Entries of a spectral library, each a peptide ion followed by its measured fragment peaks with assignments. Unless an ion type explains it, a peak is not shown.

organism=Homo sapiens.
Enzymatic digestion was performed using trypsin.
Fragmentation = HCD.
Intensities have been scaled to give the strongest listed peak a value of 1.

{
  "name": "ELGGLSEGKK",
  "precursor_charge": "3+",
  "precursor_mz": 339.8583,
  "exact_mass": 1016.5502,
  "peaks": [[115.05,0.06,"int GG"],[129.10,0.23,"y1-H2O"],[130.09,0.06,"y1-NH3"],[143.12,0.17,"int LG-CO"],[147.11,0.11,"y1"],[166.62,0.03,"y3++"],[171.11,0.05,"int LG"],[173.13,0.05,"int LS-CO"],[183.11,0.02,"int LS-H2O"],[186.12,0.21,"int GK"],[189.09,0.04,"int SE-CO"],[201.12,0.05,"int LS"],[215.14,0.21,"a2"],[217.08,0.05,"int SE"],[225.12,0.23,"b2-H2O"],[228.14,0.09,"int LGG"],[258.15,0.02,"int GLS"],[274.10,0.02,"int SEG"],[274.66,0.13,"y5++"],[275.21,0.04,"y2"],[282.15,0.03,"b3-H2O"],[296.84,0.02,"y9+++"],[297.16,0.05,"int EGK-H2O"],[314.22,0.02,"y3-H2O"],[315.17,0.08,"int EGK"],[322.19,0.03,"y6-H2O++"],[331.20,0.17,"y6++"],[332.23,0.23,"y3"],[350.70,0.03,"y7-H2O++"],[359.71,0.17,"y7++"],[379.21,0.07,"y8-H2O++"],[388.22,0.55,"y8++"],[402.20,0.04,"int SEGK"],[436.23,0.05,"b9++"],[443.26,0.07,"y4-H2O"],[444.76,0.02,"y9++"],[461.27,0.18,"y4"],[530.30,0.07,"y5-H2O"],[548.31,1.00,"y5"],[661.39,0.11,"y6"],[718.41,0.03,"y7"],[775.43,0.05,"y8"]]
}
ID confidence: 0.99

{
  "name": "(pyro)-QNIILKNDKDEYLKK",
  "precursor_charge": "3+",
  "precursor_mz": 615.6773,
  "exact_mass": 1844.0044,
  "peaks": [[129.10,1.00,"y1-H2O"],[130.09,0.27,"y1-NH3"],[136.08,0.05,"immonium Y"],[147.11,0.25,"y1"],[226.08,0.04,"b2"],[257.20,0.04,"y2-H2O"],[275.21,0.11,"y2"],[311.17,0.45,"a3"],[339.17,0.57,"b3"],[358.17,0.06,"int KND"],[408.14,0.13,"int DEY"],[424.26,0.20,"a4"],[452.25,0.26,"b4"],[462.27,0.04,"y7++"],[471.26,0.05,"int LKND"],[551.36,0.05,"y4"],[640.85,0.11,"y10++"],[680.40,0.13,"y5"],[688.89,0.04,"y11-NH3++"],[697.39,0.18,"y11++"],[753.93,0.10,"y12++"],[795.43,0.17,"y6"],[923.52,0.05,"y7"],[1152.59,0.12,"y9"],[1280.70,0.03,"y10"]]
}
ID confidence: 0.99

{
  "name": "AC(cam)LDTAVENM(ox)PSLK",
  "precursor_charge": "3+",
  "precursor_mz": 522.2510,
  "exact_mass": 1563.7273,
  "peaks": [[102.06,0.48,"immonium E"],[104.05,0.16,"immonium M"],[129.10,1.00,"y1-H2O"],[130.09,0.37,"y1-NH3"],[133.04,0.27,"immonium C(cam)"],[147.11,0.49,"y1"],[232.07,0.32,"b2"],[260.20,0.11,"y2"],[389.15,0.19,"int C(cam)LD"],[426.27,0.11,"y4-H2O"],[444.28,0.58,"y4"],[460.19,0.10,"b4"],[561.23,0.15,"b5"],[591.31,0.11,"y5"],[614.26,0.16,"b6-H2O"],[632.27,0.23,"b6"],[641.36,0.22,"y6-CH4SO"],[705.37,0.32,"y6"],[770.40,0.30,"y7-CH4SO"],[834.40,0.41,"y7"]]
}
ID confidence: 0.99